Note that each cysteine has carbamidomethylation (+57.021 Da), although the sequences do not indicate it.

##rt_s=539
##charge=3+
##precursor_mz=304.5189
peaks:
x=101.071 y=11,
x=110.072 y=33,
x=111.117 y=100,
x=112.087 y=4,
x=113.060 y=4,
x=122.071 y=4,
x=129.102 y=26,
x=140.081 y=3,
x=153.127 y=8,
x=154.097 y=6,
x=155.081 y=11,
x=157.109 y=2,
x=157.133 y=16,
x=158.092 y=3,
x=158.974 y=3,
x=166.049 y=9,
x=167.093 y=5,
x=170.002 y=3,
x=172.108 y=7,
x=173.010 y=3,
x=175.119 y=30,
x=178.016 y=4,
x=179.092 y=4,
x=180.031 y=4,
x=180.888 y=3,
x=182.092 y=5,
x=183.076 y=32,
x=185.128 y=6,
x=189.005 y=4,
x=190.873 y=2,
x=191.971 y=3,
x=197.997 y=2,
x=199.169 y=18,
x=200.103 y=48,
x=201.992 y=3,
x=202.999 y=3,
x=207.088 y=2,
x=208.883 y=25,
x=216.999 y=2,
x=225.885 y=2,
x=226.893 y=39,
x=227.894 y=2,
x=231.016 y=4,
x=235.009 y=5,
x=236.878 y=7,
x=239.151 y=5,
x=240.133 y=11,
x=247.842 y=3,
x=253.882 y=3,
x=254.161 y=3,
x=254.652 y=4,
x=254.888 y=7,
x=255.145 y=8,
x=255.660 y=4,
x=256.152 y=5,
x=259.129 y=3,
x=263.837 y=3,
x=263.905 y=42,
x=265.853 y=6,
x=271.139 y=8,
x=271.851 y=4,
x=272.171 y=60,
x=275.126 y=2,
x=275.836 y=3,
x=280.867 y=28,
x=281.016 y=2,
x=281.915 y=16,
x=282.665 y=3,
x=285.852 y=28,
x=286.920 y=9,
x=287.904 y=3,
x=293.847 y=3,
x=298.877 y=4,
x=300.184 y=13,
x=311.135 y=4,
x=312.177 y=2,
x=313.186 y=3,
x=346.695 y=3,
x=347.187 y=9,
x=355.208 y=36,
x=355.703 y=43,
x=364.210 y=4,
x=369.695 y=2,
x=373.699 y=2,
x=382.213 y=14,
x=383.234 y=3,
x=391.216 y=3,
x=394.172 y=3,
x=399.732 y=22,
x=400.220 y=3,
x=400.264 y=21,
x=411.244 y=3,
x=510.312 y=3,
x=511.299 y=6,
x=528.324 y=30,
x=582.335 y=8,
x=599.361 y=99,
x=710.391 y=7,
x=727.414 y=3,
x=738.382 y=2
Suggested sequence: LAQAQKPR 99%
Elemental formula: C39H70N14O11 | Error: +0.0 ppm | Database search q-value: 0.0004 | Precursor neutral mass: 910.535 Da | Order not fixed by the main ion series: none
Fragment ions:
y1+: 175.119
y2+: 272.171
y3+: 400.264
y4+: 528.324
y5+: 599.361
y5++: 300.184
y6+: 727.414
y6++: 364.210
y7++: 399.732
b2+: 185.128
b3+: 313.186
y1-H2O+: 157.109
y1-NH3+: 158.092
y2-H2O+: 254.161
y2-NH3+: 255.145
y4-H2O+: 510.312
y4-NH3+: 511.299
y4-NH3++: 256.152
y5-NH3+: 582.335
y6-NH3+: 710.391
y6-NH3++: 355.703
y7-NH3++: 391.216
b6-NH3++: 312.177
a2+: 157.133
AQA internal: 271.139
immonium Q: 101.071
immonium R-NH3: 112.087

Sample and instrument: Protease: trypsin. Mass spectrometer: Q Exactive HF. Fragmentation method: HCD.